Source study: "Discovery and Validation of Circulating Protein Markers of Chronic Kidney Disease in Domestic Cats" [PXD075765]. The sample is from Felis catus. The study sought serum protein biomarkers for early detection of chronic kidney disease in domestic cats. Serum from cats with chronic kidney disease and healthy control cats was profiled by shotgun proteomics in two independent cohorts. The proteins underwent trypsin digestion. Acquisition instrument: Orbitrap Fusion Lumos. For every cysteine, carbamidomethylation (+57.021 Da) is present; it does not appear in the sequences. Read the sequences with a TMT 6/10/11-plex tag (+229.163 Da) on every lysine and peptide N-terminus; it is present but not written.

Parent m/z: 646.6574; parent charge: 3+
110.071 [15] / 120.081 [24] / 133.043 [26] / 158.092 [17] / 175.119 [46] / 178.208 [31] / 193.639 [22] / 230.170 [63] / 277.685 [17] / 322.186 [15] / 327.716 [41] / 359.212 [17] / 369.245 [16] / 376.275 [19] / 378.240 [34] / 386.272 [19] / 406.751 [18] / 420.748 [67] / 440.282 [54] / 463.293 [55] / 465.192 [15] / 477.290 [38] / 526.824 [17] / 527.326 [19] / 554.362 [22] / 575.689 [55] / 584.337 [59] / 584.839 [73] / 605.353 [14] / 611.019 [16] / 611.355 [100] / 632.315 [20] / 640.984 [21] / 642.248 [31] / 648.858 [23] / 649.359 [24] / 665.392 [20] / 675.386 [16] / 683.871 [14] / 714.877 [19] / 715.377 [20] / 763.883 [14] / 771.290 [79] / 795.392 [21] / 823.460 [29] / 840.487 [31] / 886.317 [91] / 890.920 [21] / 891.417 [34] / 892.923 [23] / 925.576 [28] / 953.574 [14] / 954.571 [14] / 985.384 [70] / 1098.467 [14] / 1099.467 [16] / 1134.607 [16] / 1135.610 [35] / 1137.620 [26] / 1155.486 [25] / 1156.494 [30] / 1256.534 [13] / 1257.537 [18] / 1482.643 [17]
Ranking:
  RAPQTGIVDECCFR [very strong, 99%]
PTMs: only the fixed ones
Calculated mass: 1936.9450 Da
Error: +2.7 ppm
Share of listed intensity explained: 62%
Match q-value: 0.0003
Source protein: Insulin-like growth factor 1 (IGF1, A0ABI8A268)
Position in protein: 69-82
Measured neutral mass: 1936.950 Da
Stretches of unproven order: A2-P3
Annotation: 175.119 -> y1, 322.186 -> y2, 642.248 -> y4, 771.290 -> y5, 886.317 -> y6, 985.384 -> y7, 1098.467 -> y8, 1155.486 -> y9, 1256.534 -> y10, 386.272 -> b1, 193.639 -> b1(2+), 554.362 -> b3, 277.685 -> b3(2+), 840.487 -> b6, 420.748 -> b6(2+), 953.574 -> b7, 477.290 -> b7(2+), 526.824 -> b8(2+), 584.337 -> b9(2+), 648.858 -> b10(2+), 158.092 -> y1-17, 465.192 -> y3-17, 440.282 -> b2-17, 665.392 -> b4-17, 823.460 -> b6-17, 925.576 -> a7, 640.984 -> precursor-17(3+), 120.081 -> imm(F), 133.043 -> imm(C(cam)), 230.170 -> tag ion, 527.326 -> b8(2+) M+1, 584.839 -> b9(2+) M+1, 649.359 -> b10(2+) M+1, 954.571 -> b7 M+1, 1099.467 -> y8 M+1, 1156.494 -> y9 M+1, 1257.537 -> y10 M+1